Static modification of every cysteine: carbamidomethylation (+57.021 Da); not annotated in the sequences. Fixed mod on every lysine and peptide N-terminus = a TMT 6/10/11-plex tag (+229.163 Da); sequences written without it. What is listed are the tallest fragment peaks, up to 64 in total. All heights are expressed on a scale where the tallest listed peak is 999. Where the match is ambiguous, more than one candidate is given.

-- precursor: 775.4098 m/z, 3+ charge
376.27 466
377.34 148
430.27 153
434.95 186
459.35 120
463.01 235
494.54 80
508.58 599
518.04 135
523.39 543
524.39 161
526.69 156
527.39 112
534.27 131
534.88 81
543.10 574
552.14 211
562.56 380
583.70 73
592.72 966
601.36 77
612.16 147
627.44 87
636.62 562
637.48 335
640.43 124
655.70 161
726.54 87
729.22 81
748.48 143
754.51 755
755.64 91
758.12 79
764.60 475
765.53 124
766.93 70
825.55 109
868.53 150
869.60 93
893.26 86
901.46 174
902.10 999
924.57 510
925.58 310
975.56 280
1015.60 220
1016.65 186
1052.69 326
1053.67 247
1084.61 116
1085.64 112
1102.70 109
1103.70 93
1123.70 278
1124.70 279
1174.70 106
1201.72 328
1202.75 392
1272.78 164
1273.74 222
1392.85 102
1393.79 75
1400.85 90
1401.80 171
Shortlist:
* EAPLNNFSVAQCQLM(+15.99)K (prob. 0.99)
Modifications: oxidation on M15 | Formula: C95[13C]8H168N24[15N]2O30S2 | Calculated monoisotopic mass: 2323.2070 Da | Precursor mass error: +0.2 ppm | Bonds covered: 14 of 15 | Organism: Homo sapiens | Observed mass: 2323.208 Da
Matched peaks: 376.27 y1 | 377.34 y1 iso1 | 430.27 b2 | 463.01 y5++ | 508.58 b7++ | 523.39 y2 | 524.39 y2 iso1 | 527.39 b3 | 543.10 b8-H2O++ | 552.14 b8++ | 562.56 y7++ | 601.36 b9++ | 612.16 y8++ | 636.62 y3 | 640.43 b4 | 655.70 y9++ | 726.54 a5 | 729.22 y10++ | 754.51 b5 | 755.64 b5 iso1 | 764.60 y4 | 765.53 y4 iso1 | 868.53 b6 | 869.60 b6 iso1 | 901.46 b14++ | 924.57 y5 | 925.58 y5 iso1 | 1015.60 b7 | 1052.69 y6 | 1053.67 y6 iso1 | 1084.61 b8-H2O | 1102.70 b8 | 1103.70 b8 iso1 | 1123.70 y7 | 1201.72 b9 | 1272.78 b10 | 1400.85 b11

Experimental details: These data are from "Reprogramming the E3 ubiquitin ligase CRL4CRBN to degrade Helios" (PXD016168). Sample source (organism): Homo sapiens. Experimental condition: run type: fraction series; strain: Jurkat; material: cells; health: T-cell acute lymphoblastic leukemia cell line; time: 4 hours; tmt channels: vehicle (DMSO) x3, ALV1 1 µM, ALV2 1 µM; fraction: 21. The enzyme used for digestion was trypsin. These are CID spectra acquired on Orbitrap Fusion Lumos. Fragments were measured at unit resolution, so match them within 0.5 m/z.